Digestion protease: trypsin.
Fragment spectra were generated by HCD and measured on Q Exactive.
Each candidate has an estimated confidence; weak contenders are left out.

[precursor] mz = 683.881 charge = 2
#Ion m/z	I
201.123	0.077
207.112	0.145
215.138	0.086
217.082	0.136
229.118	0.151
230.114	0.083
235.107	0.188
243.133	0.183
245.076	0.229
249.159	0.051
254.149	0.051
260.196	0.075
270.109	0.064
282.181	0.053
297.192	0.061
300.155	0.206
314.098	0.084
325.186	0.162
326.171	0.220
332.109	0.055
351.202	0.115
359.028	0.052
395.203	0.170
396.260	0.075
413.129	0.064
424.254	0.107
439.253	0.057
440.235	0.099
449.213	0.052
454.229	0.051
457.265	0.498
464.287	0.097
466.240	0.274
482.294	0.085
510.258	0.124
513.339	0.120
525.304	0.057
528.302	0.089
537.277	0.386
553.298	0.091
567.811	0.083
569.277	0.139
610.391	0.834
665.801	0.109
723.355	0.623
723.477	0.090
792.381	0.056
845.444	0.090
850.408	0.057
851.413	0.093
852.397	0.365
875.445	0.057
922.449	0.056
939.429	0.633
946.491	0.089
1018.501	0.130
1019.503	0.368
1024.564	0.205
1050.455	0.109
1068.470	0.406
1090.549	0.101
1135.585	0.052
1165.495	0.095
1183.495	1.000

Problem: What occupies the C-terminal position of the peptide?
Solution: K (lysine).

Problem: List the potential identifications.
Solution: {"LTQGDELPPGVLK": "very high, 99%"}

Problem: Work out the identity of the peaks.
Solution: 215.138 = b_2; 260.196 = y_2; 325.186 = b_3-H2O; 326.171 = b_3-NH3; 513.339 = y_5; 567.811 = y_11-H2O++; 610.391 = y_6; 723.477 = y_7; 1024.564 = y_10; 1090.549 = b_11-NH3

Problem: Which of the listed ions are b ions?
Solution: b2.

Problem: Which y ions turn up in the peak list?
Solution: y2, y5, y6, y7 and y10.

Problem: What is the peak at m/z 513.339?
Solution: At m/z 513.339 the ion is y_5, which denotes the last 5 residues (PGVLK), charge 1+.